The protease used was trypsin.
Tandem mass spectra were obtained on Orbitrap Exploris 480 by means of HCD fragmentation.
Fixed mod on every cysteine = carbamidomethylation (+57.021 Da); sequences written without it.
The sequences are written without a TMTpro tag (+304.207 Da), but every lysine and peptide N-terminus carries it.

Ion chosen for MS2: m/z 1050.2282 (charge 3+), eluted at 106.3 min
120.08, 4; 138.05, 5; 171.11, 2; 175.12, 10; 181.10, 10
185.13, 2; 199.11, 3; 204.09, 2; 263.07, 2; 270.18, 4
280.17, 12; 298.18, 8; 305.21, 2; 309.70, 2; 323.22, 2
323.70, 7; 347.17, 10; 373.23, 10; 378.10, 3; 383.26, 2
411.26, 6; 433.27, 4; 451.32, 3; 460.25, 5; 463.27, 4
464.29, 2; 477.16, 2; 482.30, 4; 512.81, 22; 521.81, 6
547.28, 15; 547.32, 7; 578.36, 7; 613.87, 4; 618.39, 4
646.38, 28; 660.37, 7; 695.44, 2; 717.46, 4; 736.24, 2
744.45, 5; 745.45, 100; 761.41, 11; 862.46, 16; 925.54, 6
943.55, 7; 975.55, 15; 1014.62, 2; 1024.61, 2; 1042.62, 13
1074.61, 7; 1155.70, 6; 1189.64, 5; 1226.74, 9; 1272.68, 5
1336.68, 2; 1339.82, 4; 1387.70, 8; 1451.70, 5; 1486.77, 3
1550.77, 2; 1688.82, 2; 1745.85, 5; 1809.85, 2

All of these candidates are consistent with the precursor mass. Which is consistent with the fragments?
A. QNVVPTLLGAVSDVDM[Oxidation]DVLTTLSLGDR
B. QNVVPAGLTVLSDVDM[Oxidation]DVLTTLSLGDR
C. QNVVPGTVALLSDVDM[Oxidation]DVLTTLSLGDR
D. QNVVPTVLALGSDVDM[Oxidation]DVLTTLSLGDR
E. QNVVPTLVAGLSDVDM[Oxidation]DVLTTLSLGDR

Choice D, QNVVPTVLALGSDVDM[Oxidation]DVLTTLSLGDR. b and y ions matched to peaks: 19 for A, 17 for B, 17 for C, 23 for D and 20 for E.

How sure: confident, 99%
Peak labels: 171.11 [internal-LG] | 175.12 [y1] | 181.10 [internal-PT-H2O] | 185.13 [internal-LA] | 199.11 [internal-PT] | 263.07 [internal-DM[Oxidation]] | 280.17 [internal-VPT-H2O] | 298.18 [internal-VPT] | 305.21 [cleaved tag] | 347.17 [y3] | 378.10 [internal-DM[Oxidation]D] | 411.26 [internal-PTVL] | 433.27 [b1] | 460.25 [y4] | 477.16 [internal-DVDM[Oxidation]] | 482.30 [internal-PTVLA] | 547.28 [y5] | 547.32 [b2] | 618.39 [a3] | 646.38 [b3] | 660.37 [y6] | 717.46 [a4] | 745.45 [b4] | 761.41 [y7] | 862.46 [y8] | 925.54 [b6-H2O] | 943.55 [b6] | 975.55 [y9] | 1014.62 [a7] | 1024.61 [b7-H2O] | 1042.62 [b7] | 1074.61 [y10] | 1155.70 [b8] | 1189.64 [y11] | 1226.74 [b9] | 1272.68 [y12-CH4SO] | 1336.68 [y12] | 1339.82 [b10] | 1387.70 [y13-CH4SO] | 1451.70 [y13] | 1486.77 [y14-CH4SO] | 1550.77 [y14] | 1688.82 [y16-CH4SO] | 1745.85 [y17-CH4SO] | 1809.85 [y17]